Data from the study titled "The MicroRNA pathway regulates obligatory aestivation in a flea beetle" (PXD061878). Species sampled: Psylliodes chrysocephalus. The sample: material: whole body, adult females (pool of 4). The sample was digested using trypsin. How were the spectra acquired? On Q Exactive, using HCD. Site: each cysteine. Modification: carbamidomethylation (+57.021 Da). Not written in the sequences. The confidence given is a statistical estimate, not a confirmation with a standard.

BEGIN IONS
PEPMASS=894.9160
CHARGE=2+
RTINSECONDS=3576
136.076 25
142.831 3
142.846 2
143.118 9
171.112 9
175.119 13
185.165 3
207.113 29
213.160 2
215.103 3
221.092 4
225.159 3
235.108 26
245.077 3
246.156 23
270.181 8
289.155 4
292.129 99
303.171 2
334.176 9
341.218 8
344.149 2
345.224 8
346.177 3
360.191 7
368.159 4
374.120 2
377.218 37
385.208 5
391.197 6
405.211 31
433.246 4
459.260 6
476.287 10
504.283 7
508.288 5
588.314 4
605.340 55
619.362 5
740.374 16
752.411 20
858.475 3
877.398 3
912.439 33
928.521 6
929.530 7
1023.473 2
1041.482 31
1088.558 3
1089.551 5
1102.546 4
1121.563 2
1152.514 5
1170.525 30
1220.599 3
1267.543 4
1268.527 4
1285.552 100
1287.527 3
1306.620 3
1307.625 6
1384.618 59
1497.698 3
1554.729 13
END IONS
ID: AYGLVDEECFPYVAR, high, 99%
Formula: C81H117N19O25S
From protein: SMB domain-containing protein (PSYICH_LOCUS1891, A0A9P0CIX3)
Position in protein: 284-298
Organism: Psylliodes chrysocephalus
Precursor neutral mass: 1787.817 Da
Stretches of unproven order: A1-Y2
Peak identities:
136.08	immonium Y
143.12	internal-GL-CO
171.11	internal-GL
175.12	y1+
185.17	internal-LV-CO
207.11	a2+
213.16	internal-LV
215.10	internal-VD
221.09	internal-YG
235.11	b2+
245.08	internal-DE
246.16	y2+
270.18	internal-GLV
292.13	b3+
334.18	internal-YGL
345.22	y3+
360.19	internal-PYV
374.12	internal-DEE
377.22	a4+
385.21	internal-GLVD
405.21	b4+
433.25	internal-YGLV
476.29	a5+
504.28	b5+
508.29	y4+
588.31	y5-NH3+
605.34	y5+
752.41	y6+
877.40	b8+
912.44	y7+
1023.47	y8-H2O+
1041.48	y8+
1152.51	y9-H2O+
1170.53	y9+
1267.54	y10-H2O+
1268.53	y10-NH3+
1285.55	y10+
1384.62	y11+
1497.70	y12+
1554.73	y13+
Another precursor seems to contribute: FGYLSMCPTNIGTGIR, 2+, precursor 893.93. Ions: b3+ 368.16, y9+ 928.52, y10+ 1088.56, y12+ 1306.62